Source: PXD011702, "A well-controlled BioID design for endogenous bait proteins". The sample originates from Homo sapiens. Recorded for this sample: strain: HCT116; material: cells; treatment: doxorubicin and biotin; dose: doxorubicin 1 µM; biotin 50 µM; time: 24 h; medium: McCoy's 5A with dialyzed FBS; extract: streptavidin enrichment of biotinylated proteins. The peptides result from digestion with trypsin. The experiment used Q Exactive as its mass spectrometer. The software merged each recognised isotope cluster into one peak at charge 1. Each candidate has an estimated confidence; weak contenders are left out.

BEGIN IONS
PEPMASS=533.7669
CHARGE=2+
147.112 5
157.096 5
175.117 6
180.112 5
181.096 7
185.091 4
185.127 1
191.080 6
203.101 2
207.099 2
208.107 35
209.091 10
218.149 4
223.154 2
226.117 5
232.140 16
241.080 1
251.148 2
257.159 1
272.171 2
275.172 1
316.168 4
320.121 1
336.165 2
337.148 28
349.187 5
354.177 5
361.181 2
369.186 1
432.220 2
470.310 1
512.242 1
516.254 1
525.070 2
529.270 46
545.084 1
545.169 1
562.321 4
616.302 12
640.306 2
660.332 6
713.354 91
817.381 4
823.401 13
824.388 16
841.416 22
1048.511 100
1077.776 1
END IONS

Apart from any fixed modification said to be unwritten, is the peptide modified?
The answer is no.

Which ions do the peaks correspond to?
175.117 → y1 +R
232.140 → y2 +G
361.181 → y3 +E
432.220 → y4 +A
529.270 → y5 +P
616.302 → y6 +S
713.354 → y7 +P
841.416 → y8 +Q
226.117 → b2 +QP
354.177 → b3 +Q
512.242 → y5-NH3
823.401 → y8-H2O
824.388 → y8-NH3
208.107 → b2-H2O
209.091 → b2-NH3
336.165 → b3-H2O
337.148 → b3-NH3
817.381 → b8-H2O
157.096 → internal PS-CO
185.091 → internal PS

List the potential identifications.
QPQPSPAEGR 99%

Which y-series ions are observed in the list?
y1, y2, y3, y4, y5, y6, y7 and y8.